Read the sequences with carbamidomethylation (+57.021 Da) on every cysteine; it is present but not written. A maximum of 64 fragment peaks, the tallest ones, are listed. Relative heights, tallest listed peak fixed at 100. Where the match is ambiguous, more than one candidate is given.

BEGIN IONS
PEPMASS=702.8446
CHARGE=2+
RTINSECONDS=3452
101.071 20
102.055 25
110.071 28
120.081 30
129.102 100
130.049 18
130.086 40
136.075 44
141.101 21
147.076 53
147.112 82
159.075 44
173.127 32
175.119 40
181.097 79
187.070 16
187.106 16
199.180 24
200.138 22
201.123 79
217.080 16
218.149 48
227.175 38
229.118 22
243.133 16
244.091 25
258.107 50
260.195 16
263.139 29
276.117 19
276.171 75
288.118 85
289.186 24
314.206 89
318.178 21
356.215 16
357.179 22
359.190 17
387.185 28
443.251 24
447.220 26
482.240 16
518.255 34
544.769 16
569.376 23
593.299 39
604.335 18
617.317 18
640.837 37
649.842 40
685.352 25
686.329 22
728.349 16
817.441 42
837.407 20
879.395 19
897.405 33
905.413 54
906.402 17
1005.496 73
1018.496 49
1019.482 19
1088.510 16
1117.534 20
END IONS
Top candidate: TGEVICQVAEGNK (0.99)
PTMs: only the fixed ones | Calculated monoisotopic mass: 1403.6715 Da | Matched intensity: 32% | Bond coverage: 9 of 12 | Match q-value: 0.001 | Organism: Mus musculus | Precursor neutral mass: 1403.675 Da | Residues whose order the peaks leave open: T1-G2, C6-Q7, G11-N12
Fragment assignments: 101.071 immonium Q; 102.055 immonium E; 129.102 y1-H2O; 130.086 y1-NH3; 147.112 y1; 159.075 b2; 258.107 internal-AEG; 288.118 b3; 318.178 y3; 359.190 a4; 387.185 b4; 447.220 y4; 518.255 y5; 617.317 y6; 728.349 y7-NH3; 905.413 y8; 1018.496 y9

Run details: The biological material was derived from Mus musculus. Sample conditions: genotype: wild type. Proteins were subjected to digestion with trypsin. Which instrument and fragmentation? Q Exactive Plus and HCD.